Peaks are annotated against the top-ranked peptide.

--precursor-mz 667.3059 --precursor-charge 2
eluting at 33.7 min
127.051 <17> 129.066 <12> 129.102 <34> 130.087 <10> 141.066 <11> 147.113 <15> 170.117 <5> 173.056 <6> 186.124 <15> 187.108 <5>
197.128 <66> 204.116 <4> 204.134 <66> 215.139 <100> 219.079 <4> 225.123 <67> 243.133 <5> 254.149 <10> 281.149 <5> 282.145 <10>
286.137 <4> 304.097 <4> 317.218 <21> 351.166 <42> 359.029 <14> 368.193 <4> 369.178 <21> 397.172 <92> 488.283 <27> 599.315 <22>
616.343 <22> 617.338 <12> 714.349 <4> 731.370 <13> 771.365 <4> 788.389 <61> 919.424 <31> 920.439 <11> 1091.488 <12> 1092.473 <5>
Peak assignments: 129.102 = y1-H2O+ | 130.087 = y1-NH3+ | 147.113 = y1+ | 173.056 = internal-GD | 186.124 = y2-H2O+ | 187.108 = y2-NH3+ | 204.134 = y2+ | 215.139 = a2+ | 225.123 = b2-H2O+ | 243.133 = b2+ | 282.145 = b3-H2O+ | 286.137 = internal-LGD | 304.097 = internal-GDM | 317.218 = y3+ | 397.172 = b4-H2O+ | 488.283 = y5+ | 599.315 = y6-NH3+ | 616.343 = y6+ | 714.349 = y7-NH3+ | 731.370 = y7+ | 771.365 = y8-NH3+ | 788.389 = y8+ | 919.424 = y9+ | 1091.488 = y11+
Ranking:
#1 ELGDMGDQGNIGK (0.99)
Modified residues: none
Elemental formula: C53H88N16O22S
Calculated monoisotopic mass: 1332.5980 Da
Mass error: -0.5 ppm
Share of listed intensity explained: 73%
Protein match: Collectin-10 (COLEC10, Q9Y6Z7)
Organism: Homo sapiens
Neutral mass: 1332.597 Da
Stretches of unproven order: E1-L2, G3-D4, G9-N10

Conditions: Source species: Homo sapiens. Fragmentation used: HCD.